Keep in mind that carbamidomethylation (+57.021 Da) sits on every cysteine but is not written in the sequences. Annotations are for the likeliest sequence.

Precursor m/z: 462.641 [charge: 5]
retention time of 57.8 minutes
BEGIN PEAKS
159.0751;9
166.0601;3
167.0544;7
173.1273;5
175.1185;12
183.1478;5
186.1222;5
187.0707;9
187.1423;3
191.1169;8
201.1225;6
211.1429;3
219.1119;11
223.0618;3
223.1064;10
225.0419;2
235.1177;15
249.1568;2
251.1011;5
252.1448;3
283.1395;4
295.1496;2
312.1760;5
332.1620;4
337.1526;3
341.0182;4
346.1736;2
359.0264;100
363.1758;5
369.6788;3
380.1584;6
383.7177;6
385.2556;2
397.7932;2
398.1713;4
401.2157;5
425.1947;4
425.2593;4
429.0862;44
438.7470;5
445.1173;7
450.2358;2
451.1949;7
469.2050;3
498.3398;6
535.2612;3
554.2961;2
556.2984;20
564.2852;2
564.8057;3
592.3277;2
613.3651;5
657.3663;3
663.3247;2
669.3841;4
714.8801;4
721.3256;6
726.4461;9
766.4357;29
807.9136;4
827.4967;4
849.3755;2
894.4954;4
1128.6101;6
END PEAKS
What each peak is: [(766.44, "y6"), (556.30, "y4"), (175.12, "y1"), (219.11, "b2"), (191.12, "a2"), (1128.61, "y9"), (383.72, "y6++"), (363.18, "int. PHQ"), (312.18, "y2"), (401.22, "b4-H2O"), (425.26, "y3"), (669.38, "y5"), (807.91, "y14++"), (894.50, "y7"), (714.88, "y12++"), (564.81, "y9++"), (657.37, "y11++"), (295.15, "y2-NH3"), (564.29, "b5-H2O"), (592.33, "int. PIMIH")]
Peptide call: FALSYIGEDGKPHQPIMIHR (prob. 99%)
Modified residues: none | Elemental formula: C105H161N29O28S | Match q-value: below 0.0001 | From protein: Threonine--tRNA ligase (thrS, A0A0K2G831) | Neutral mass: 2308.169 Da

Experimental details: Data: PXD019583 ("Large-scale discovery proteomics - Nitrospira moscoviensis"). The sample was sourced from Nitrospira moscoviensis. Conditions of this sample: run type: fraction series; strain: M-1; genome: NZ_CP011801.1; material: cells; medium: NOB mineral salts medium with nitrite; setting: membrane bioreactor, steady state; extract: soluble protein fraction, high pH reversed-phase fractionated; fraction: high pH fraction 6. Protein cleavage by trypsin. The instrument was Q Exactive.